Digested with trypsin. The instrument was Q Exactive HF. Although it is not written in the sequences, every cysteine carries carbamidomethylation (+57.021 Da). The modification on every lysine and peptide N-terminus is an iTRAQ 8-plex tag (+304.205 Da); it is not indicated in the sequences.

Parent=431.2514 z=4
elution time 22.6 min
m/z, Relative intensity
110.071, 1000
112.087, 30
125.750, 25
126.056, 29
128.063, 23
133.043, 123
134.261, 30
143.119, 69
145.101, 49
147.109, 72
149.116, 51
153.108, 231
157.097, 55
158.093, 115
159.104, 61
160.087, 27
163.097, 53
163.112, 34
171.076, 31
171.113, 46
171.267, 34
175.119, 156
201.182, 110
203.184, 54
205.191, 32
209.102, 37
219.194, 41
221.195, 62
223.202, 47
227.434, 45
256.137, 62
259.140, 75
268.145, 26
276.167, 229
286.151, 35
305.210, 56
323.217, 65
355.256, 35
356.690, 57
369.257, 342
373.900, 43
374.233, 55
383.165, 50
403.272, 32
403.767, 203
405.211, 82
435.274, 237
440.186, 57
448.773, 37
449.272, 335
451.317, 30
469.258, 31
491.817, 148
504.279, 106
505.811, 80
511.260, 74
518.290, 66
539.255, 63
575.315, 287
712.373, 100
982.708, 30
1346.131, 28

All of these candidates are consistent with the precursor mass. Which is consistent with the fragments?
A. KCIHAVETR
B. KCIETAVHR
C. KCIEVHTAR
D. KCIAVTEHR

Answer: A
Count the b and y ions that match: 10 for A, 6 for B, 6 for C and 6 for D.

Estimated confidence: very high, 99%
Identified fragments: 175.119 y1, 276.167 y2, 405.211 y3, 504.279 y4, 575.315 y5, 712.373 y6, 356.690 y6^2, 369.257 b1^2, 449.272 b2^2, 505.811 b3^2, 158.093 y1-17, 259.140 y2-17, 143.119 int AV-28, 171.113 int AV, 209.102 int HA, 110.071 imm H, 112.087 imm R-17, 133.043 imm C(cam), 305.210 cleaved tag